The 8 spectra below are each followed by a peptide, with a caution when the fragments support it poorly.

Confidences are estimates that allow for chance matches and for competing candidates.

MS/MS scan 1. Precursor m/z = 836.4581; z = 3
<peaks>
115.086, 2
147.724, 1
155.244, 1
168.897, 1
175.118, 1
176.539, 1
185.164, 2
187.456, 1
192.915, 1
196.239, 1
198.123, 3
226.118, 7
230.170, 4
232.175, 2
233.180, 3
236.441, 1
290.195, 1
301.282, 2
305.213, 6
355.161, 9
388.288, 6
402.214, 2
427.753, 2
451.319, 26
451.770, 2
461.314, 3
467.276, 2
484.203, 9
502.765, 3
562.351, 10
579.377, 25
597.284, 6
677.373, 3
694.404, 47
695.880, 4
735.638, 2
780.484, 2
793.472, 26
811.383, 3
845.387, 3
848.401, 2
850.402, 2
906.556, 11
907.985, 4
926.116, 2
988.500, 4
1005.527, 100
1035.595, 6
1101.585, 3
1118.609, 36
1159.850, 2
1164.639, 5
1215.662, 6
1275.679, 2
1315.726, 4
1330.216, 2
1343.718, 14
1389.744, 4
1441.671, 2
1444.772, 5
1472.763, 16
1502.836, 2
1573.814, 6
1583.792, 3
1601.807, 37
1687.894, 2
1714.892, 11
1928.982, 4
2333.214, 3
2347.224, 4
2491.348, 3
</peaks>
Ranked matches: {"(tmtpro)-RSPSASDLPQEELVDQK(tmtpro)": "99%"}
Labelled peaks: 451.32 -> y1 | 579.38 -> y2 | 290.20 -> y2^2+ | 694.40 -> y3 | 793.47 -> y4 | 906.56 -> y5 | 1035.60 -> y6 | 1164.64 -> y7 | 1389.74 -> y9 | 1502.84 -> y10 | 461.31 -> b1 | 1005.53 -> b7 | 1118.61 -> b8 | 1215.66 -> b9 | 1343.72 -> b10 | 1472.76 -> b11 | 1601.81 -> b12 | 1714.89 -> b13 | 1928.98 -> b15 | 562.35 -> y2-NH3 | 677.37 -> y3-NH3 | 1275.68 -> y8-NH3 | 988.50 -> b7-NH3 | 1101.59 -> b8-NH3 | 1583.79 -> b12-H2O | 1315.73 -> a10 | 1444.77 -> a11 | 1573.81 -> a12 | 198.12 -> internal PQ-CO | 226.12 -> internal PQ | 355.16 -> internal PQE | 484.20 -> internal PQEE | 597.28 -> internal PQEEL | 305.21 -> tag ion

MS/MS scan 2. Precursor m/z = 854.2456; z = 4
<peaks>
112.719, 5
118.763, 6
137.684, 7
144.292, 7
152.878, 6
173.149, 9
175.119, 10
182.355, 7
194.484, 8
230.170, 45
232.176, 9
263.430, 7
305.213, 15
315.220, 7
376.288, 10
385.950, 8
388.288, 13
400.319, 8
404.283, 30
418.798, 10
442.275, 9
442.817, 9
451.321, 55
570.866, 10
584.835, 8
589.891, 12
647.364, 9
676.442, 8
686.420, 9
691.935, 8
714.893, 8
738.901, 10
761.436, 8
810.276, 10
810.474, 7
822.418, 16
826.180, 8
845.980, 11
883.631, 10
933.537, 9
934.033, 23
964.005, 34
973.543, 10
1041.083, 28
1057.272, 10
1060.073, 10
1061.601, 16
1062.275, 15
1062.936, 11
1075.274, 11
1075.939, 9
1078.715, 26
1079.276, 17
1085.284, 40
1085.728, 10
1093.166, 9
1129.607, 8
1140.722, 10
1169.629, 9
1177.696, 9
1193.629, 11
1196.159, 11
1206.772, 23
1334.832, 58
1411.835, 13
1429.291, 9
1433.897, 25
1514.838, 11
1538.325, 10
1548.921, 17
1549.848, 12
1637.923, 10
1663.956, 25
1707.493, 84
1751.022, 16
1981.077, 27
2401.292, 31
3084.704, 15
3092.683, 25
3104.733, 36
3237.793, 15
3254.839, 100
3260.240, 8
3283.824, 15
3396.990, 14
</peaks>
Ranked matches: {"(tmtpro)-VK(tmtpro)LEQQVDDLE(-h2o)GSLEQEK(tmtpro)K(tmtpro)": "50%", "(tmtpro)-VK(tmtpro)LEQQVDDLEGS(-h2o)LEQEK(tmtpro)K(tmtpro)": "25%", "(tmtpro)-VK(tmtpro)LEQQVDDLEGSLE(-h2o)QEK(tmtpro)K(tmtpro)": "10%", "something unlisted": "15%"}
The doubt is over which residue is modified.
Labelled peaks (first sequence): 451.32 -> y1 | 883.63 -> y2 | 1140.72 -> y4 | 570.87 -> y4^2+ | 691.94 -> y6^2+ | 1637.92 -> y9 | 1751.02 -> y10 | 933.54 -> y11^2+ | 1981.08 -> y12 | 404.28 -> b1 | 418.80 -> b2^2+ | 1078.72 -> b4 | 1206.77 -> b5 | 1334.83 -> b6 | 1433.90 -> b7 | 1548.92 -> b8 | 1663.96 -> b9 | 810.47 -> y9-H2O^2+ | 376.29 -> a1 | 1707.49 -> parent^2+ | 305.21 -> tag ion

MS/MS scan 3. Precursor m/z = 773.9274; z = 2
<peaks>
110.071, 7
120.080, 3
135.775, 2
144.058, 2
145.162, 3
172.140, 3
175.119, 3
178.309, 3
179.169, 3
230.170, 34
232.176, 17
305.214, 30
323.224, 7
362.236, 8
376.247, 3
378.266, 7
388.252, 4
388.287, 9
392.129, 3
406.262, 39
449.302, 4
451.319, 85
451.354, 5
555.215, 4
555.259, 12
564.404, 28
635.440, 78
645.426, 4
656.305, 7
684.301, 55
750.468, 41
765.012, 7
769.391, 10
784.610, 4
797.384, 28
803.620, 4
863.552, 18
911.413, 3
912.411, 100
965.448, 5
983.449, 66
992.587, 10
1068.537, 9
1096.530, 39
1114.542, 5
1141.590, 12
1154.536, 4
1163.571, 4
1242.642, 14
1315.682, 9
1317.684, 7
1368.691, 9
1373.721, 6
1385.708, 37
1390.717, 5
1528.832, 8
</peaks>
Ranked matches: {"[+304.2071]-TC[+45.9877]EIDALK[+304.2071]": "90%"}
Labelled peaks: 451.32 -> y1 | 564.40 -> y2 | 635.44 -> y3 | 750.47 -> y4 | 863.55 -> y5 | 992.59 -> y6 | 1141.59 -> y7 | 406.26 -> b1 | 555.26 -> b2 | 684.30 -> b3 | 797.38 -> b4 | 912.41 -> b5 | 983.45 -> b6 | 1096.53 -> b7 | 965.45 -> b6-H2O | 378.27 -> a1 | 656.31 -> a3 | 769.39 -> a4 | 1068.54 -> a7 | 392.13 -> internal C[+45.9877]EI | 305.21 -> tag ion

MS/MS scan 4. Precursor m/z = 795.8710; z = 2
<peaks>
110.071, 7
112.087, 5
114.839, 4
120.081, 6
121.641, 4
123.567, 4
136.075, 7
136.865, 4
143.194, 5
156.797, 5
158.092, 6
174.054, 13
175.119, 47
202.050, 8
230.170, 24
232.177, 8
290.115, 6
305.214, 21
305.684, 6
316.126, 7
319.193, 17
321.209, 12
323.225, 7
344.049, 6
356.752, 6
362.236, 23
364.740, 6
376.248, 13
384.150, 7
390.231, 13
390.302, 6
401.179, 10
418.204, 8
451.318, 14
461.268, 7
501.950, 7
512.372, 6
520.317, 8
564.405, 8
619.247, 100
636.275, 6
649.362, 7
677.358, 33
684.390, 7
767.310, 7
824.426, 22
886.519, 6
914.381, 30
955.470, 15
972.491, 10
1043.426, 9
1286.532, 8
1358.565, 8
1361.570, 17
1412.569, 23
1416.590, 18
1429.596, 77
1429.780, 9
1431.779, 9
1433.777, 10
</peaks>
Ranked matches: {"(tmtpro)-GWEFMW(diox)NER": "90%"}
Labelled peaks: 175.12 -> y1 | 418.20 -> y3 | 636.28 -> y4 | 767.31 -> y5 | 914.38 -> y6 | 1043.43 -> y7 | 362.24 -> b1 | 677.36 -> b3 | 824.43 -> b4 | 955.47 -> b5 | 158.09 -> y1-NH3 | 401.18 -> y3-NH3 | 619.25 -> y4-NH3 | 520.32 -> a2 | 649.36 -> a3 | 112.09 -> imm(R-NH3) | 120.08 -> imm(F) | 305.21 -> tag ion

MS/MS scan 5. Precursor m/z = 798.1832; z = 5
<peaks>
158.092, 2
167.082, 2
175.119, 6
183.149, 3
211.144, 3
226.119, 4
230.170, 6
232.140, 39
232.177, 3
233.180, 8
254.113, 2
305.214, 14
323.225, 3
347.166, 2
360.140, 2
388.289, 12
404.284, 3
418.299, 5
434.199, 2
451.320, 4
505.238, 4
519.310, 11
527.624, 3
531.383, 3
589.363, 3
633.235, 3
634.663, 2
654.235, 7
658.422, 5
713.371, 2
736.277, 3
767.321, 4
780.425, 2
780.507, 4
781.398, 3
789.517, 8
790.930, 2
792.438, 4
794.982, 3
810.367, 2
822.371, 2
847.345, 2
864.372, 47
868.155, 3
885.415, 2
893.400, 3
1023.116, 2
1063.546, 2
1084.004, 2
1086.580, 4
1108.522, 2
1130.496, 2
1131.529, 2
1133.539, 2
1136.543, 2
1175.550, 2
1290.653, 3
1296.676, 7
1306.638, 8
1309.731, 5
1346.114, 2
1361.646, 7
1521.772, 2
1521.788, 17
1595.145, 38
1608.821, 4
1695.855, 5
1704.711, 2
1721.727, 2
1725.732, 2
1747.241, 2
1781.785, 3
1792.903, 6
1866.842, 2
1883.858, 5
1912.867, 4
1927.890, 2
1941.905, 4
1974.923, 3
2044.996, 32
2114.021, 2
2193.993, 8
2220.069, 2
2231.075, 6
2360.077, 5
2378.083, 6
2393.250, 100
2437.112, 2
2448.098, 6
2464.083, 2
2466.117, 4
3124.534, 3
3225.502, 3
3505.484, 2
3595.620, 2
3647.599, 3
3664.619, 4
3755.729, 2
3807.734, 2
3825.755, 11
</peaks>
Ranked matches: {"[+304.2071]-VDQDK[+304.2071]DRDC[+45.9877]SLDC[+45.9877]PSSPQK[+304.2071]PLC[+45.9877]ASDGR via the M+1 peak": "90%"}
Labelled peaks: 175.12 -> y1 | 232.14 -> y2 | 347.17 -> y3 | 434.20 -> y4 | 505.24 -> y5 | 654.24 -> y6 | 767.32 -> y7 | 864.37 -> y8 | 1296.68 -> y9 | 1521.79 -> y11 | 1608.82 -> y12 | 1695.86 -> y13 | 1792.90 -> y14 | 1941.91 -> y15 | 404.28 -> b1 | 519.31 -> b2 | 1309.73 -> b6 | 790.93 -> b8^2+ | 527.62 -> b8^3+ | 2045.00 -> b12 | 2193.99 -> b13 | 2378.08 -> b15 | 822.37 -> b16^3+ | 158.09 -> y1-NH3 | 847.35 -> y8-NH3 | 2360.08 -> b15-H2O | 2448.10 -> b16-NH3 | 360.14 -> internal PLC[+45.9877] | 633.24 -> internal PLC[+45.9877]ASD | 658.42 -> internal PQK[+304.2071] | 305.21 -> tag ion

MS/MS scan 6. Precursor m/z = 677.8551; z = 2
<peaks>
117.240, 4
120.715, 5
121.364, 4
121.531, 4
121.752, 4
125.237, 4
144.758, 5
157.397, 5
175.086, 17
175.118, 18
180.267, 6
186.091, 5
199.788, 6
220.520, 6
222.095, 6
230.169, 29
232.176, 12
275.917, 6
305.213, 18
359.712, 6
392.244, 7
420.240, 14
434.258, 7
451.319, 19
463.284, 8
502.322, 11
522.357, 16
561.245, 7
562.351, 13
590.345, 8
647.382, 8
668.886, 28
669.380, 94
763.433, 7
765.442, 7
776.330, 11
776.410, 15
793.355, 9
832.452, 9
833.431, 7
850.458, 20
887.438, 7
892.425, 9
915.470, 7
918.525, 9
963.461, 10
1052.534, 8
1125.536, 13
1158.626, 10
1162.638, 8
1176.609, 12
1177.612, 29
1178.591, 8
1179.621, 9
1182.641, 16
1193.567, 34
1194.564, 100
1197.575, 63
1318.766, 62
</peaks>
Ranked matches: {"(tmtpro)-SAVGSGSW(ox)QR": "40%", "something unlisted": "60%"}
Labelled peaks: 175.12 -> y1 | 793.36 -> y7 | 892.43 -> y8 | 963.46 -> y9 | 392.24 -> b1 | 463.28 -> b2 | 562.35 -> b3 | 763.43 -> b6 | 850.46 -> b7 | 1052.53 -> b8 | 776.33 -> y7-NH3 | 832.45 -> b7-H2O | 305.21 -> tag ion

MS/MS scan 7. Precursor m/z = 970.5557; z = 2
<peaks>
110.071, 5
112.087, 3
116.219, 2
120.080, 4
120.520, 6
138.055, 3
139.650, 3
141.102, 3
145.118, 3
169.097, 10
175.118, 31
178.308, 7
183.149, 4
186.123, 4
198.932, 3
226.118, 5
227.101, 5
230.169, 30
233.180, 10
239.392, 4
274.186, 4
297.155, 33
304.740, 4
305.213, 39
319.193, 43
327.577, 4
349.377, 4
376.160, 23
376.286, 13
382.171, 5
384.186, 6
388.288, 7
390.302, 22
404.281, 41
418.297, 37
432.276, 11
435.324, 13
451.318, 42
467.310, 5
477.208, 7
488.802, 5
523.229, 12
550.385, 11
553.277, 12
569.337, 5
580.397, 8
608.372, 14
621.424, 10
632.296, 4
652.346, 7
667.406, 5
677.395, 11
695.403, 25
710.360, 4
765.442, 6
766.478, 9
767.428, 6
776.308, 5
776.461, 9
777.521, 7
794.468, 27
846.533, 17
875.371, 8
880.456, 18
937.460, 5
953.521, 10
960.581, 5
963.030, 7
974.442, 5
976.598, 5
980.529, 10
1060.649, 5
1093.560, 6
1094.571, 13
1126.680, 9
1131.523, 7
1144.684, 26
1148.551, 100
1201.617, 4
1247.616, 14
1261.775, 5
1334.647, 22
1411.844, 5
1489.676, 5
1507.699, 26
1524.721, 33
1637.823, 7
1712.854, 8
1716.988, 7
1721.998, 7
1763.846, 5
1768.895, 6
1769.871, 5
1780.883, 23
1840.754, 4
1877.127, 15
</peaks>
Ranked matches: {"[+304.2071]-VC[+45.9877]VLDVNPQAVK[+304.2071] via the M+1 peak": "90%"}
Labelled peaks: 451.32 -> y1 | 550.39 -> y2 | 621.42 -> y3 | 846.53 -> y5 | 960.58 -> y6 | 404.28 -> b1 | 553.28 -> b2 | 652.35 -> b3 | 880.46 -> b5 | 1093.56 -> b7 | 376.29 -> a1 | 305.21 -> tag ion | 1094.57 -> b7 13C

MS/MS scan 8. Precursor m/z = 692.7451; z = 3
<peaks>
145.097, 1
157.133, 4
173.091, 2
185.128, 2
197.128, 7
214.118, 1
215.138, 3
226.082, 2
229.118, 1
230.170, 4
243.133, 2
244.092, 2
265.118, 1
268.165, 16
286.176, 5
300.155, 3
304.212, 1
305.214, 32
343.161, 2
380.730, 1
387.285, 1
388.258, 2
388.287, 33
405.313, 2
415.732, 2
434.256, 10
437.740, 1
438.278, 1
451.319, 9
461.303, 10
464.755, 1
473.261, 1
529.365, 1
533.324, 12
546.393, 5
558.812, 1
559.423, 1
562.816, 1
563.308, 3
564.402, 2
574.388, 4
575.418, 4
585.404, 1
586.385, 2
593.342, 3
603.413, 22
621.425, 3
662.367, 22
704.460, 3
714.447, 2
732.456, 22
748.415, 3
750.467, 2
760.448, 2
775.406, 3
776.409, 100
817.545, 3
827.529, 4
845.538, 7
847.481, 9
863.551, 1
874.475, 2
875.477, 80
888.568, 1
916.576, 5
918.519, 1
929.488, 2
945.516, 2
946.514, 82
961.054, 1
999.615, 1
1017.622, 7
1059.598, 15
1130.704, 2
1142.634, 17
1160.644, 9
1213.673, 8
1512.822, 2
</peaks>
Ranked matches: not identified

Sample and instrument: The biological source of the sample is Mus musculus. The protease used was trypsin. Tandem mass spectra were obtained on Orbitrap Fusion Lumos.